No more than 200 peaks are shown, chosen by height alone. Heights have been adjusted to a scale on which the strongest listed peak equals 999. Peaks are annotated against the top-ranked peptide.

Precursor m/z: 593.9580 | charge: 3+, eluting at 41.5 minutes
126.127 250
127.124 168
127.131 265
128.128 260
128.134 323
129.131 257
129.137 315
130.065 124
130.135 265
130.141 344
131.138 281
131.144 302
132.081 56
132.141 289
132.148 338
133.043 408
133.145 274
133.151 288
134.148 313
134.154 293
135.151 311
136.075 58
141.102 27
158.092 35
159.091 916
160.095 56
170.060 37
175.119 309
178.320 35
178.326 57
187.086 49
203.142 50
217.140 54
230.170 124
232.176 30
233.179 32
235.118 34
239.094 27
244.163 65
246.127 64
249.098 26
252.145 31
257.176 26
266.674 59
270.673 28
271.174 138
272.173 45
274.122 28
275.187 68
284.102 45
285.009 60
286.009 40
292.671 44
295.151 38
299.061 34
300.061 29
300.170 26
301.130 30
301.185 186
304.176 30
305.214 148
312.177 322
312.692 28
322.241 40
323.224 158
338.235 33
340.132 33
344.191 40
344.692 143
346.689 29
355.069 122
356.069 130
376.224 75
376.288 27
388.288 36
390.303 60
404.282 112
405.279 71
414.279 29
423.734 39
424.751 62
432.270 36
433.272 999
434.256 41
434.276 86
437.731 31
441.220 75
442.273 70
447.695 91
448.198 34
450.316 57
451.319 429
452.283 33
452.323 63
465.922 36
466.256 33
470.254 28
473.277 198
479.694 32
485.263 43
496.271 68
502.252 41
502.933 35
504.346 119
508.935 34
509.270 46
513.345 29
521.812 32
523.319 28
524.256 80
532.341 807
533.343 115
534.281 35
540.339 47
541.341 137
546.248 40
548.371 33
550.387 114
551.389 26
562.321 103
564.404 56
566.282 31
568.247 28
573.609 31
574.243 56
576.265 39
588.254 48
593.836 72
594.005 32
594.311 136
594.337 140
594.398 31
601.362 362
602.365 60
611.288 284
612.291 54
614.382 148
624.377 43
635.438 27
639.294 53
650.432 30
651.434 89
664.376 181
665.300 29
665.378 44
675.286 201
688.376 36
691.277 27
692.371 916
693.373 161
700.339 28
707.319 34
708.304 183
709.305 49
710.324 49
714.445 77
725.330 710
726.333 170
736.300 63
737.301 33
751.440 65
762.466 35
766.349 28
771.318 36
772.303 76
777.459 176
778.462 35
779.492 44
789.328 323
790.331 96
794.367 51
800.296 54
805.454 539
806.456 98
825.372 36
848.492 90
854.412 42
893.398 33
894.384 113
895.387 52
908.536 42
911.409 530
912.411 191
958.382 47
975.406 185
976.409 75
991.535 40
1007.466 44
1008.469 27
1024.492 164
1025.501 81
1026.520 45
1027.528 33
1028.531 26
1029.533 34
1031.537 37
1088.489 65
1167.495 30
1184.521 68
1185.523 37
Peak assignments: [(175.119, "y1"), (312.177, "y2"), (441.220, "y3"), (588.254, "y4"), (675.286, "y5"), (789.328, "y6"), (975.406, "y7"), (1088.489, "y8"), (433.272, "b1"), (532.341, "b2"), (692.371, "b3"), (805.454, "b4"), (991.535, "b5"), (158.092, "y1-NH3"), (295.151, "y2-NH3"), (524.256, "y4-CH4SO"), (611.288, "y5-CH4SO"), (725.330, "y6-CH4SO"), (771.318, "y6-H2O"), (772.303, "y6-NH3"), (911.409, "y7-CH4SO"), (958.382, "y7-NH3"), (479.694, "y7-NH3^2"), (1024.492, "y8-CH4SO"), (1184.521, "y9-CH4SO"), (665.300, "y10-H2O^2"), (794.367, "b10-H2O^2"), (405.279, "a1"), (504.346, "a2"), (664.376, "a3"), (777.459, "a4"), (246.127, "int C(+57.02)L-CO"), (272.173, "int LW-CO"), (274.122, "int C(+57.02)L"), (300.170, "int LW"), (301.130, "int WN"), (574.243, "int C(+57.02)LWN"), (133.043, "immonium C(cam)"), (159.091, "immonium W"), (305.214, "cleaved tag"), (126.127, "tag reporter"), (127.124, "tag reporter"), (127.131, "tag reporter"), (128.128, "tag reporter"), (128.134, "tag reporter"), (129.131, "tag reporter"), (129.137, "tag reporter"), (130.135, "tag reporter"), (130.141, "tag reporter"), (131.138, "tag reporter"), (131.144, "tag reporter"), (132.141, "tag reporter"), (132.148, "tag reporter"), (133.145, "tag reporter"), (133.151, "tag reporter"), (134.148, "tag reporter"), (134.154, "tag reporter"), (135.151, "tag reporter"), (160.095, "immonium W M+1"), (434.276, "b1 M+1"), (533.343, "b2 M+1"), (612.291, "y5-CH4SO M+1"), (665.378, "a3 M+1"), (693.373, "b3 M+1"), (726.333, "y6-CH4SO M+1"), (778.462, "a4 M+1"), (790.331, "y6 M+1"), (806.456, "b4 M+1"), (912.411, "y7-CH4SO M+1"), (976.409, "y7 M+1"), (1025.501, "y8-CH4SO M+1"), (1185.523, "y9-CH4SO M+1")]
Ranking:
1. (+304.21)-QVC(+57.02)LWNSM(+15.99)EHR	0.99
Modified residues: a TMTpro tag on the N-terminus, carbamidomethylation on C3 and oxidation on M8; Molecular formula: C69[13C]7H119N21[15N]2O22S2; Monoisotopic mass: 1778.8517 Da; Matched intensity: 67%; Backbone bonds with an ion: 10 of 10; Source protein: Echinoderm microtubule-associated protein-like 4 (EML4, Q9HC35); Residues the ladder does not order: none

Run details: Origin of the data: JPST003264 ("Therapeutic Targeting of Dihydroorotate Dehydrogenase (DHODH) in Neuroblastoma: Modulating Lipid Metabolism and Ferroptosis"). Source species: Homo sapiens. Experimental condition: strain: SK-N-BE(2)C; material: cells; medium: DMEM with 10% fetal bovine serum; mixed conditions: Regorafenib vs DMSO vehicle, DHODH shRNA knockdown vs LacZ control; fraction: fraction 7. Enzyme: trypsin. Spectra were recorded on Orbitrap Fusion Lumos using HCD fragmentation.